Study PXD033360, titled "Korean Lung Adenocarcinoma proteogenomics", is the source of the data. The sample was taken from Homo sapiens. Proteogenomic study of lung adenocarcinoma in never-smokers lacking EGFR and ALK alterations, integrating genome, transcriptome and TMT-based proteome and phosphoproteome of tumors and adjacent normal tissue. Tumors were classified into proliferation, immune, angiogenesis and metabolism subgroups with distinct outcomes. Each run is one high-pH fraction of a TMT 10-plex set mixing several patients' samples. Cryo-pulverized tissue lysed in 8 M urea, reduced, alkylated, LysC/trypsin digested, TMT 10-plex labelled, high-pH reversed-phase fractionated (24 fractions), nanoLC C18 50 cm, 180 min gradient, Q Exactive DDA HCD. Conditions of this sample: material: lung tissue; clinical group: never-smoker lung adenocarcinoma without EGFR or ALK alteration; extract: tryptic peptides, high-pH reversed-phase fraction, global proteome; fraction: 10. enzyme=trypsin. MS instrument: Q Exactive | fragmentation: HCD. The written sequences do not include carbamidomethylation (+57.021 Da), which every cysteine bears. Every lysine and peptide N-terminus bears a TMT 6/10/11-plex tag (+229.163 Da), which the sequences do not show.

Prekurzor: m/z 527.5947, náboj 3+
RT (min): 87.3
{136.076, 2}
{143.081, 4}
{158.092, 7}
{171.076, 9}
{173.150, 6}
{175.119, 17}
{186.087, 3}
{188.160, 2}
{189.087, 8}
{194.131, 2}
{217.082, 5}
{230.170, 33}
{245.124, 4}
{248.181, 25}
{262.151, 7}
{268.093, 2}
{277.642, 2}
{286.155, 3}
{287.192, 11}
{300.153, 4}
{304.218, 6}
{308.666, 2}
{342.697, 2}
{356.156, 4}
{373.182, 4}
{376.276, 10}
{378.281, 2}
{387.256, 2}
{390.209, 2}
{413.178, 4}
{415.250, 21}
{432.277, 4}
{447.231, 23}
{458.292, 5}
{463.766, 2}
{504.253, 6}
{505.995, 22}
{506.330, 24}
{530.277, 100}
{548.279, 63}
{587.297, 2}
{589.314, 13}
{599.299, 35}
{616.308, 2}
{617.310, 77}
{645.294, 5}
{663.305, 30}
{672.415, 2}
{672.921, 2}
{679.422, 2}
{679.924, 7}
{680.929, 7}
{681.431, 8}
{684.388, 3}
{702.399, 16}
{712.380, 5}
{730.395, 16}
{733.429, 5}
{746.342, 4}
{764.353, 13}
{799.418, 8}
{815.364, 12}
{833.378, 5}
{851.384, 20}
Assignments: 175.119: y1 +R | 262.151: y2 +S | 390.209: y3 +Q | 447.231: y4 +G | 548.279: y5 +T | 663.305: y6 +D | 764.353: y7 +T | 851.384: y8 +S | 287.192: b1 +G | 415.250: b2 +Q | 530.277: b3 +D | 617.310: b4 +S | 730.395: b5 +L | 158.092: y1-NH3 | 245.124: y2-NH3 | 373.182: y3-NH3 | 645.294: y6-H2O | 746.342: y7-H2O | 833.378: y8-H2O | 599.299: b4-H2O | 712.380: b5-H2O | 799.418: b6-H2O | 387.256: a2 | 589.314: a4 | 702.399: a5 | 171.076: int ST-H2O | 186.087: int GQ | 189.087: int ST | 217.082: int TD | 230.170: cleaved tag
Sequences that fit:
- GQDSLSTDTGQSR | 99%
Modifications: only the fixed ones; Chemical formula: C59[13C]4H106N19[15N]O27; Bond coverage: 12 of 12; Protein match: FHF complex subunit HOOK interacting protein 2A (FHIP2A, Q5W0V3); Organism: Homo sapiens; Observed mass: 1579.762 Da; Order not fixed by the main ion series: none